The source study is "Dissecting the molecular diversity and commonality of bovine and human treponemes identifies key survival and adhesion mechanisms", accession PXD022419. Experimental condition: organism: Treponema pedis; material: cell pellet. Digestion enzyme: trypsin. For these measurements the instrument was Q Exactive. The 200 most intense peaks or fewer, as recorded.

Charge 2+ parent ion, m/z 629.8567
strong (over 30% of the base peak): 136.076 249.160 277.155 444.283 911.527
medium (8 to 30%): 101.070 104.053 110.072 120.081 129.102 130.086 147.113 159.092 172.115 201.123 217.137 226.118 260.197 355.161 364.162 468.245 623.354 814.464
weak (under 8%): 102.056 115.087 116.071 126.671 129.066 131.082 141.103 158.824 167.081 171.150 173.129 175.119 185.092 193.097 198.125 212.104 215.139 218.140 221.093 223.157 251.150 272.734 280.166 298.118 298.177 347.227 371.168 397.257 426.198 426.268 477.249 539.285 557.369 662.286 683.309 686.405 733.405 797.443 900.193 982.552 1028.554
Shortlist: {"LYAPQEIPSIK": "secure"}
PTMs: none
Error: +1.6 ppm
Share of listed intensity explained: 71%
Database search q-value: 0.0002
Order not fixed by the main ion series: L1-Y2
Annotated peaks: 101.070 imm. Q, 102.056 imm. E, 129.102 y1-H2O, 130.086 y1-NH3, 136.076 imm. Y, 147.113 y1, 167.081 internal-PS-H2O, 173.129 internal-SI-CO, 185.092 internal-PS, 198.125 internal-PQ-CO, 201.123 internal-SI, 226.118 internal-PQ, 249.160 a2, 260.197 y2, 277.155 b2, 280.166 internal-IPS-H2O, 298.177 internal-IPS, 347.227 y3, 355.161 internal-PQE, 426.198 internal-APQE, 426.268 y4-H2O, 444.283 y4, 468.245 internal-PQEI, 557.369 y5, 686.405 y6, 797.443 y7-NH3, 814.464 y7, 911.527 y8, 982.552 y9